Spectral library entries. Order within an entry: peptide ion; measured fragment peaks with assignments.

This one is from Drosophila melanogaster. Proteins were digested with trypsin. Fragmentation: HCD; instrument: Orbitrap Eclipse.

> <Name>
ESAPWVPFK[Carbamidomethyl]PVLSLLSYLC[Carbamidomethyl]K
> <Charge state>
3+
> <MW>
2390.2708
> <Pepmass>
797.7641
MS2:
255.232 | 999 / 1292.728 | 425 y11 / 861.485 | 407 b15^2 / 284.140 | 357
430.244 | 210 int PFK[Carbamidomethyl] / 186.123 | 182 / 241.179 | 169 / 1077.535 | 165
983.522 | 155 y8 / 307.143 | 150 y2 / 670.321 | 148 b6 / 383.207 | 143 int PWV
201.123 | 141 / 783.405 | 141 y6 / 243.122 | 139 / 173.128 | 137
256.144 | 130 / 911.020 | 125 y15^2 / 177.112 | 116 / 287.149 | 110
331.175 | 108 / 1096.604 | 106 y9 / 199.096 | 98 / 959.900 | 94
525.245 | 94 / 754.455 | 92 / 272.161 | 91 / 739.928 | 90 y12^2+i
169.097 | 86 / 1721.959 | 81 b15 / 1176.599 | 78 / 739.425 | 77 y12^2
215.139 | 72 / 1016.623 | 68 / 183.113 | 64 / 159.091 | 64 immonium W
316.167 | 62 / 420.228 | 61 y3 / 652.310 | 61 b6-H2O / 199.071 | 59 b2-H2O
197.128 | 58 / 217.133 | 57 / 896.490 | 56 y7 / 820.438 | 53
990.497 | 53 / 1053.084 | 52 / 355.212 | 49 / 537.344 | 47
419.229 | 47 / 583.289 | 46 y4 / 225.184 | 45 / 889.455 | 45
529.314 | 44 int VPFK[Carbamidomethyl] / 553.236 | 43 b5-H2O / 976.922 | 43 / 367.161 | 42 b4-H2O
1394.703 | 42 / 169.134 | 42 / 181.060 | 42 / 477.321 | 41
224.103 | 40 / 270.108 | 39 b3-H2O / 187.143 | 39 / 903.543 | 38
Confidence: 90%

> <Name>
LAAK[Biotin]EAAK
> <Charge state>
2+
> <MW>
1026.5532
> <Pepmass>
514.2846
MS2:
497.073 | 999 / 609.825 | 752 / 497.273 | 348 / 610.076 | 267
797.744 | 256 / 843.439 | 234 y6 / 914.476 | 145 y7 / 310.159 | 128
506.085 | 121 / 603.576 | 119 / 157.134 | 117 a2 / 185.129 | 104 b2
120.081 | 104 / 129.102 | 98 y1-H2O / 798.079 | 81 / 502.679 | 77
493.669 | 77 / 772.402 | 73 y5 / 616.834 | 70 / 496.312 | 66
479.657 | 65 / 621.090 | 65 / 599.320 | 65 / 605.323 | 63
136.076 | 63 / 605.570 | 61 / 493.471 | 56 / 789.413 | 55
147.113 | 55 y1 / 418.230 | 54 y4 / 492.074 | 51 / 602.324 | 50
491.071 | 50 / 422.224 | 49 y6^2 / 110.071 | 47 / 457.742 | 44 y7^2
603.827 | 44 / 488.669 | 44 / 506.285 | 43 / 588.056 | 42
555.260 | 41 / 131.070 | 40 / 218.150 | 39 y2 / 783.738 | 38
626.298 | 35 / 592.315 | 34 / 130.086 | 34 y1-NH3 / 491.475 | 33
412.255 | 33 / 492.280 | 33 / 483.063 | 31 / 289.188 | 30 y3
791.741 | 29 / 581.809 | 28 / 792.071 | 27 / 115.087 | 27
496.672 | 27 / 598.564 | 26 / 159.092 | 26 / 807.089 | 26
697.334 | 24 / 493.869 | 24 / 774.396 | 24 / 426.217 | 23
Confidence: 90%

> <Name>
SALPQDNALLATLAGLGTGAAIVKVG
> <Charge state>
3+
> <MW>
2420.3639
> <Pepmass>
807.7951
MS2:
872.519 | 999 y10 / 1042.621 | 813 y12 / 303.203 | 792 y3 / 544.239 | 713
906.466 | 566 / 910.461 | 566 b9 / 272.161 | 533 b3 / 1177.618 | 523 b12-H2O
690.346 | 512 / 510.277 | 498 / 159.076 | 494 b2 / 402.271 | 494 y4
589.313 | 489 / 1113.657 | 476 y13 / 228.170 | 468 / 200.139 | 433
797.487 | 426 y9-H2O / 639.309 | 408 int PQDNAL / 752.393 | 407 / 1023.547 | 397 b10
791.389 | 392 / 552.313 | 390 / 645.856 | 390 / 924.475 | 387
623.351 | 379 / 173.128 | 360 / 967.589 | 347 y11-H2O / 1019.550 | 346
1094.581 | 346 b11 / 244.165 | 342 a3 / 714.451 | 331 y8 / 735.366 | 328
183.113 | 327 / 227.139 | 311 / 512.277 | 311 / 823.430 | 304
268.166 | 295 / 159.091 | 290 / 213.087 | 281 / 547.798 | 277
598.317 | 274 / 453.247 | 273 / 215.139 | 269 / 554.804 | 267
201.123 | 253 / 412.256 | 240 int NALL / 875.482 | 238 / 583.315 | 237
412.219 | 233 / 226.119 | 231 / 311.172 | 230 / 1108.586 | 226
893.449 | 224 / 185.128 | 221 / 979.543 | 218 / 453.738 | 216
797.379 | 216 b8 / 990.514 | 216 / 381.214 | 214 / 519.287 | 214
815.502 | 212 y9 / 1037.557 | 210 / 455.189 | 209 int PQDN / 332.161 | 208
Confidence: 99%

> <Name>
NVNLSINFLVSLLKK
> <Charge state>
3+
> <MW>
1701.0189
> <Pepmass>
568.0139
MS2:
186.124 | 999 a2 / 1061.673 | 464 y9 / 303.181 | 422 / 200.139 | 383 int NL-CO
687.477 | 350 y6 / 401.218 | 340 / 214.118 | 320 b2 / 228.134 | 315 int NL
588.408 | 313 y5 / 1262.794 | 281 y11+i / 1261.789 | 273 y11 / 297.156 | 262 int NLS-H2O
800.562 | 258 y7 / 169.097 | 224 / 947.631 | 223 y8 / 173.128 | 206 int LS-CO
141.102 | 168 / 1174.760 | 165 y10 / 309.243 | 146 / 744.960 | 137 y13^2
275.209 | 132 y2 / 315.167 | 128 int NLS / 631.397 | 119 y11^2 / 326.241 | 119
231.159 | 117 / 201.123 | 107 int LS / 328.162 | 102 b3 / 882.542 | 100
231.123 | 99 / 147.113 | 92 y1 / 282.182 | 88 / 143.070 | 87
227.201 | 86 / 183.113 | 84 int LS-H2O / 199.181 | 83 int LL-CO / 388.292 | 78 y3
383.243 | 76 / 587.883 | 76 y10^2 / 242.186 | 73 int LK / 800.487 | 70
227.176 | 70 int LL / 501.376 | 68 y4 / 410.240 | 68 / 799.490 | 67
551.306 | 63 / 155.118 | 61 / 375.203 | 60 int INF / 143.107 | 59
211.107 | 58 / 267.196 | 58 / 791.477 | 54 / 296.198 | 52
531.339 | 51 y9^2 / 175.119 | 51 / 159.091 | 51 / 687.940 | 47 y12^2
424.221 | 47 b4-NH3 / 441.249 | 47 b4 / 239.164 | 46 / 714.448 | 46
157.133 | 46 / 413.276 | 46 int LVSL / 790.983 | 45 / 428.251 | 45 int NLSI
Confidence: 99%